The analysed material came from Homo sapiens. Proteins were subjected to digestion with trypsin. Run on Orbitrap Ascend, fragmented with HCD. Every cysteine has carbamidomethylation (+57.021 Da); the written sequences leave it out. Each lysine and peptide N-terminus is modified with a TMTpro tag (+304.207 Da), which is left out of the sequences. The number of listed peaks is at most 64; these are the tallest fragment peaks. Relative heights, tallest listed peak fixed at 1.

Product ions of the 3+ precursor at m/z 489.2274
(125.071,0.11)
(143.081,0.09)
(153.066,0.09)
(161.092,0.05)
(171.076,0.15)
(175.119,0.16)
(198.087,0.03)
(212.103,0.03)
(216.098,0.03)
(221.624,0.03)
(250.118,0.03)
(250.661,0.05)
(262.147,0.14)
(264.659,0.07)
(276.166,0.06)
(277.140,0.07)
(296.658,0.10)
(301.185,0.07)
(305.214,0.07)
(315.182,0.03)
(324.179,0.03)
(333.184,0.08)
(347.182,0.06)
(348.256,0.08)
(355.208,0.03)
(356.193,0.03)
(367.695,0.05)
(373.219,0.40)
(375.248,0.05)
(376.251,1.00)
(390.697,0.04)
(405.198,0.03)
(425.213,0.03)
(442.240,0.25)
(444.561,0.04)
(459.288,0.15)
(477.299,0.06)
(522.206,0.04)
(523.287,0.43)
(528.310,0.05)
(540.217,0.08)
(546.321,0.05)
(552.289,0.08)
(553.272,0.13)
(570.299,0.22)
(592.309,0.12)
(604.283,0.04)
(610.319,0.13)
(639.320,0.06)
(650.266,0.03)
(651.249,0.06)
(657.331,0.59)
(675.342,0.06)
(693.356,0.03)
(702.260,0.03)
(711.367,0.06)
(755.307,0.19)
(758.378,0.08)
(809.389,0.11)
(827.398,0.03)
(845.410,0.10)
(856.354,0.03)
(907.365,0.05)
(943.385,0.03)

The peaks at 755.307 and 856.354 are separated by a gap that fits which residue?
The gap amounts to 101.047; the matching residue is threonine (T) at residue mass 101.048.

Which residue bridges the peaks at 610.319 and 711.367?
Peak-to-peak difference 101.048; matches threonine (T), residue mass 101.048.

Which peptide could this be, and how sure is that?
AM[Oxidation]STSQS[Phospho]PTR (0.99)

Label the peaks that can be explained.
{"175.119": "y_1", "198.087": "internal-SQ-H2O", "216.098": "internal-SQ", "221.624": "y_4-H3PO4^2+", "276.166": "y_2", "305.214": "whole tag", "348.256": "a_1", "355.208": "y_3-H2O", "356.193": "y_3-NH3", "373.219": "y_3", "376.251": "b_1", "442.240": "y_4-H3PO4", "459.288": "b_2-CH4SO", "522.206": "y_4-H2O", "523.287": "b_2", "540.217": "y_4", "546.321": "b_3-CH4SO", "570.299": "y_5-H3PO4", "592.309": "b_3-H2O", "610.319": "b_3", "650.266": "y_5-H2O", "651.249": "y_5-NH3", "657.331": "y_6-H3PO4", "693.356": "b_4-H2O", "711.367": "b_4", "755.307": "y_6", "758.378": "y_7-H3PO4", "845.410": "y_8-H3PO4", "856.354": "y_7", "943.385": "y_8"}

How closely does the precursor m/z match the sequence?
The error is -0.1 ppm, given a calculated m/z of 489.2274.